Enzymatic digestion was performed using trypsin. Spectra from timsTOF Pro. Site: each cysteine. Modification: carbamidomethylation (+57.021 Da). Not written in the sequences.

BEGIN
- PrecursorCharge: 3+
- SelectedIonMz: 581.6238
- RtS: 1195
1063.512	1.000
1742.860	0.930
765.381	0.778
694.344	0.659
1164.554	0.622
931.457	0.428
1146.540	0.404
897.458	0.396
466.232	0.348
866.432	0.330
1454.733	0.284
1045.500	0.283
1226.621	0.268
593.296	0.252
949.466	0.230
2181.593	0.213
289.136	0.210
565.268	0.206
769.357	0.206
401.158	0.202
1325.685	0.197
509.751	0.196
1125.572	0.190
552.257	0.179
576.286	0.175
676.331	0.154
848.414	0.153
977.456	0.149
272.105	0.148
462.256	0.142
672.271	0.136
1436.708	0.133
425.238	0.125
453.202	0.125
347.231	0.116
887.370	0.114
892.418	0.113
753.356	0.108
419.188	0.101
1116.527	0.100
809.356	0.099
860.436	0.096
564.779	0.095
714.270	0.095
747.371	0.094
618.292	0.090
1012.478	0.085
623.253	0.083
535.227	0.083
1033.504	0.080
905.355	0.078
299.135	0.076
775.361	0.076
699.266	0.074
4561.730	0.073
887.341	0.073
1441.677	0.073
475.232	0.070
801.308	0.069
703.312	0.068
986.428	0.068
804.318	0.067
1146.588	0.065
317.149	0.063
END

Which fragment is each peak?
897.458 → y(7)
1012.478 → y(8) +D
1125.572 → y(9) +I
1226.621 → y(10) +T
1325.685 → y(11) +V
1454.733 → y(12) +E
289.136 → b(2) +CK
618.292 → b(5) +EVT
1116.527 → b(9)
1436.708 → y(12)-H2O
272.105 → b(2)-NH3
1742.860 → precursor

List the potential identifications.
CKEVTIDNRPYYGK (99%)